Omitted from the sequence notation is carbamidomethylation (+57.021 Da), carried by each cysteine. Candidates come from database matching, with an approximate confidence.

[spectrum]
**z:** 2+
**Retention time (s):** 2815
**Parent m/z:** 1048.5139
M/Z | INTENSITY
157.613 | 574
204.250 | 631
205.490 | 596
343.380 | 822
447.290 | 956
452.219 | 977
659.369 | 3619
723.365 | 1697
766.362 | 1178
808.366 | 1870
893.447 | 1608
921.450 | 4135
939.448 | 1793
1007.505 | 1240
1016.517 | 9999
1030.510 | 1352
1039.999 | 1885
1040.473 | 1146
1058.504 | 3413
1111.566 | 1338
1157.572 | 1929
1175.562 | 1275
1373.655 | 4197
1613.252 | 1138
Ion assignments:
y4: 452.219
y7-CH4SO: 659.369
y7: 723.365
b14²⁺: 766.362
b7: 808.366
b8: 921.450
y9: 939.448
a9: 1030.510
prec-NH3²⁺: 1039.999
b9: 1058.504
y11-CH4SO: 1111.566
b10: 1157.572
y11: 1175.562
b12: 1373.655
Best candidate: ADRDNHVLHVTDTGIGM[+15.9949]TK - 0.90
Modified residues: oxidation on M17
Formula: C86H142N28O31S
Calculated monoisotopic mass: 2095.0117 Da
Mass error: +0.8 ppm
Explained intensity: 62%
Bonds covered: 7 of 18
Organism: Mytilus edulis
Measured neutral mass: 2095.013 Da
Residues the ladder does not order: A1-V7, T11-D12, T13-G14, G16-K19

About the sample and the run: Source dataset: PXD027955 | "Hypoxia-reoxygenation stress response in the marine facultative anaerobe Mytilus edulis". Sample origin: Mytilus edulis. Digest: trypsin. Spectra from Q Exactive.